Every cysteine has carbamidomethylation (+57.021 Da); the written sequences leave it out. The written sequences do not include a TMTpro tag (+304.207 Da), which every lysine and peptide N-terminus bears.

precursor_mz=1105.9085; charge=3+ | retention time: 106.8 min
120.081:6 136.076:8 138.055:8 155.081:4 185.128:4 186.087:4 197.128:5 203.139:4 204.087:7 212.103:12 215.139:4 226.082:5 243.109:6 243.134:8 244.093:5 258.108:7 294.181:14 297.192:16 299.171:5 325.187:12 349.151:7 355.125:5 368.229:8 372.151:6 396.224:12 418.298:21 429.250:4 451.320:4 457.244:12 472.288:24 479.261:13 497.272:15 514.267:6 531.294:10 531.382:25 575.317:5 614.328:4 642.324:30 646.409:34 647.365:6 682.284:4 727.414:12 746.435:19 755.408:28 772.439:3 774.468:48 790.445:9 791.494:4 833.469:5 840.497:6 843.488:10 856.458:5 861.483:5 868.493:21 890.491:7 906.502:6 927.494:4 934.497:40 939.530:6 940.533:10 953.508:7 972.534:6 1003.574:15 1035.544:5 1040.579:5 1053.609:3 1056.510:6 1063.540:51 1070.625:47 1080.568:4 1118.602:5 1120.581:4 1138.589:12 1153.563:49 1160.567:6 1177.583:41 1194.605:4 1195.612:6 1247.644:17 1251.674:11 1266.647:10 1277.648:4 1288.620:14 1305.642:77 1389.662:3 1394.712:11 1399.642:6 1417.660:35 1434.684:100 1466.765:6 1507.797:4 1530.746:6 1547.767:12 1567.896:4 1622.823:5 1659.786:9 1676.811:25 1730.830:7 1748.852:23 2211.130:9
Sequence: NDLVSGIDEFLDQVTVLPPGEWDPSIR (0.90)
Modified residues: only the fixed ones | Molecular formula: C143[13C]7H232N34[15N]2O48 | Monoisotopic mass: 3314.6995 Da | Mass error: +1.2 ppm | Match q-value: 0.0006
Peaks accounted for: {"472.288": "y4", "1056.510": "y9", "1153.563": "y10 +P", "1266.647": "y11 +L", "1466.765": "y13 +TV", "647.365": "b3 +NDL", "746.435": "b4 +V", "833.469": "b5 +S", "890.491": "b6 +G", "1003.574": "b7 +I", "1118.602": "b8 +D", "1247.644": "b9 +E", "1394.712": "b10 +F", "1507.797": "b11 +L", "1622.823": "b12 +D", "120.081": "imm. F"}

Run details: Sample species: Rattus norvegicus. Sample conditions: material: hippocampus; time: young adult (8 weeks old at start); tmt mix: ethanol gavage and water gavage rats; fraction: 24. Proteins were subjected to digestion with trypsin. Instrument | Q Exactive HF.